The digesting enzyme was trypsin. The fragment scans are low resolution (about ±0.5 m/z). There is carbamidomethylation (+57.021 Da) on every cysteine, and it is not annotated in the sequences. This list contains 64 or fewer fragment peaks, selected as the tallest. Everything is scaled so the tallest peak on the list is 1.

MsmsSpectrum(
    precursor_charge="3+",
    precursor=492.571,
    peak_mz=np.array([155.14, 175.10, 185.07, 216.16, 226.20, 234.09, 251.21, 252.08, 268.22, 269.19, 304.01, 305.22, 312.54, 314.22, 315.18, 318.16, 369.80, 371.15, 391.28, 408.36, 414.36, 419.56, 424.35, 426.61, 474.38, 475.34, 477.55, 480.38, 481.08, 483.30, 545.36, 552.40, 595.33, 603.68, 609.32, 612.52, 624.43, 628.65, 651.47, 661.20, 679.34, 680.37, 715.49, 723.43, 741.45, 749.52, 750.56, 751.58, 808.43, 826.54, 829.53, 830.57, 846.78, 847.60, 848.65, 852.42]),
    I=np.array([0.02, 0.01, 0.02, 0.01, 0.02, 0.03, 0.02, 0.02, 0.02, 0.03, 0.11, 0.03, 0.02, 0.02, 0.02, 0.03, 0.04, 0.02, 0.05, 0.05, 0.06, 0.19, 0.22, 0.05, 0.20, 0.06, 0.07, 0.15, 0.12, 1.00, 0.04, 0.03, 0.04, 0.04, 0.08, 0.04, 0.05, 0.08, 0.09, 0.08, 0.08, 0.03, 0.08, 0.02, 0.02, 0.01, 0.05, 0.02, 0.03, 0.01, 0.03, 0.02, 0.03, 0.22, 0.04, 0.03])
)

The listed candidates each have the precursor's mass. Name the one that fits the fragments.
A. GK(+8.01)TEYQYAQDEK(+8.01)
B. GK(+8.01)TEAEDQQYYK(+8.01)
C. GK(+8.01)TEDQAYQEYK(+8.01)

Chosen: B (GK(+8.01)TEAEDQQYYK(+8.01)).

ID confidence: very strong
Fragment annotation:
y2	318.16
b4	424.35
y3	481.08
y4	609.32
b6	624.43
b11 2+	661.20
y6	852.42